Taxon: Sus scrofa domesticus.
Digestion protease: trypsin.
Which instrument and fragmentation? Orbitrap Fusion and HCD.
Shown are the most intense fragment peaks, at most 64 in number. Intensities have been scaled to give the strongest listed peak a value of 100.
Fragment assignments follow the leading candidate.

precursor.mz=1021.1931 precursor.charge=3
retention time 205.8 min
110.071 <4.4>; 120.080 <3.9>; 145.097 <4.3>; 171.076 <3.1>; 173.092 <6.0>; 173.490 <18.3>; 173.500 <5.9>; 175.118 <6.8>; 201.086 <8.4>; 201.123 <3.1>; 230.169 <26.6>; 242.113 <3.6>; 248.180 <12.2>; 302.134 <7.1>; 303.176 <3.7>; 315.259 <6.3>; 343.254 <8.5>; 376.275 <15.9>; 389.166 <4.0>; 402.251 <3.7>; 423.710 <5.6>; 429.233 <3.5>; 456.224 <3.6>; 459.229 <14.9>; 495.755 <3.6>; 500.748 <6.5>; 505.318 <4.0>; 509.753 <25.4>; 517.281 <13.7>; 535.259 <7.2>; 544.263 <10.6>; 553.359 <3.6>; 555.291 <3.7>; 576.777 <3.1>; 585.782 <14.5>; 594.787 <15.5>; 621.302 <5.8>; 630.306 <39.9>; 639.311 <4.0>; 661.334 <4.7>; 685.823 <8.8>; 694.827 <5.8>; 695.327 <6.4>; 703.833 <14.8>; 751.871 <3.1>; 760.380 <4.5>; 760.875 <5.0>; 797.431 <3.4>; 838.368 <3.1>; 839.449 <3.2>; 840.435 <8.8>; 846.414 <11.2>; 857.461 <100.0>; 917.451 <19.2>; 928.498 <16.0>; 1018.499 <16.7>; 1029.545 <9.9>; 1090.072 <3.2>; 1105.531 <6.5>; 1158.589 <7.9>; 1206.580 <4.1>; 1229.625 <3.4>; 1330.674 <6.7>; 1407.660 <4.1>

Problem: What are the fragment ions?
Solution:
ion	m/z
imm(F)	120.08
internal AT-CO	145.10
internal AT	173.09
y1	175.12
internal AE	201.09
internal VT	201.12
tag ion	230.17
internal TAE	302.13
y2	303.18
internal STAE	389.17
b2	402.25
y7 2+	429.23
internal PPNF	456.22
b3	517.28
internal PPNFV	555.29
b5	661.33
y7-NH3	840.44
b7	846.41
y7	857.46
b8	917.45
y8	928.50
b9	1018.50
y9	1029.55
b10	1105.53
y10	1158.59
b11	1206.58
y11	1229.63
y12	1330.67

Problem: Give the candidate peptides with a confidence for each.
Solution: (+229.16)-ATN(+0.98)GSGQATSTAELLVTAETAPPNFVQR
Estimated confidence: 95%

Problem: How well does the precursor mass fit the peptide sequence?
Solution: Theory gives m/z 1021.1928; the error is then +0.3 ppm.